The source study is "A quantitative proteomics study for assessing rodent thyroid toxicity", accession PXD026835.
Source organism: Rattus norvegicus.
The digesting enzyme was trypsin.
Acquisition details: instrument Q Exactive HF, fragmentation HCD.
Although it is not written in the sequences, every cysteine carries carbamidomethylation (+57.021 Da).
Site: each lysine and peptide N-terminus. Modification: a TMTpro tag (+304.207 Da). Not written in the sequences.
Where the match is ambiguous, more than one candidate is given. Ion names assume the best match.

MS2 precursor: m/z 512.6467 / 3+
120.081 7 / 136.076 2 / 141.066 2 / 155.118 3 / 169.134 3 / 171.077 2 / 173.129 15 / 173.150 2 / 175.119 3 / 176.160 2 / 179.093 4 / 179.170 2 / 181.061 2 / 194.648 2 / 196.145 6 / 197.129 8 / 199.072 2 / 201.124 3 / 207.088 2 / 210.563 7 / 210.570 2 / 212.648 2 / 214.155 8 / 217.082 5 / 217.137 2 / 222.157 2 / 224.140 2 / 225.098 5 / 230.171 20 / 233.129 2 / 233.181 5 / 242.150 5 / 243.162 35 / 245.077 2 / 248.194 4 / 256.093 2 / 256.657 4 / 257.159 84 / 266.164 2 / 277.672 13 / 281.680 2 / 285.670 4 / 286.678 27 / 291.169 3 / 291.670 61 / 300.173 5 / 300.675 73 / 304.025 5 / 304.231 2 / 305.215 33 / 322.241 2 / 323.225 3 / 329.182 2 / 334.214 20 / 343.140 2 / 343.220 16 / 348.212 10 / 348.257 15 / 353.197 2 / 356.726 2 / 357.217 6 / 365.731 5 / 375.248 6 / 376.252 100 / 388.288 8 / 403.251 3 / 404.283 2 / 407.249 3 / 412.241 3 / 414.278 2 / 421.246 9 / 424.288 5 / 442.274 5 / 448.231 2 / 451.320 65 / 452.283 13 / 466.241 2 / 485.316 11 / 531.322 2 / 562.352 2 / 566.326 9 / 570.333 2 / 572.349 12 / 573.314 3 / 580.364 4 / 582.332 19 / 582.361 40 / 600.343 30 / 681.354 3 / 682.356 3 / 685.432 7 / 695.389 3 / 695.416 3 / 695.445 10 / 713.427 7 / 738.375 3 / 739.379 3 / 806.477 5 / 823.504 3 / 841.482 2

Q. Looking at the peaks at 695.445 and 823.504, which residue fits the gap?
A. Observed difference: 128.059. Matching residue: glutamine (Q). Residue mass: 128.059.

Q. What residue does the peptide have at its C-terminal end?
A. K = lysine.

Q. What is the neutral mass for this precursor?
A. Neutral mass: 1534.918 Da; formula: (m/z − 1.00728) × 3.

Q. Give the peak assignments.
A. [(451.320, "y1 +K"), (582.361, "y2 +M"), (695.445, "y3 +I"), (823.504, "y4 +Q"), (376.252, "b1 +A"), (257.159, "b2(2+) +H"), (600.343, "b3 +S"), (300.675, "b3(2+)"), (713.427, "b4 +I"), (357.217, "b4(2+)"), (841.482, "b5 +Q"), (421.246, "b5(2+)"), (806.477, "y4-NH3"), (582.332, "b3-H2O"), (291.670, "b3-H2O(2+)"), (695.416, "b4-H2O"), (348.212, "b4-H2O(2+)"), (412.241, "b5-H2O(2+)"), (348.257, "a1"), (485.316, "a2"), (572.349, "a3"), (685.432, "a4"), (173.129, "internal-SI-CO"), (201.124, "internal-SI"), (207.088, "internal-HS-H2O"), (214.155, "internal-IQ-CO"), (225.098, "internal-HS"), (242.150, "internal-IQ"), (329.182, "internal-SIQ"), (466.241, "internal-HSIQ"), (305.215, "whole tag")]

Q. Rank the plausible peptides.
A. AHSIQIMK - high, 99%

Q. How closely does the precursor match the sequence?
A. The deviation from the calculated m/z of 512.6456 is +2.1 ppm.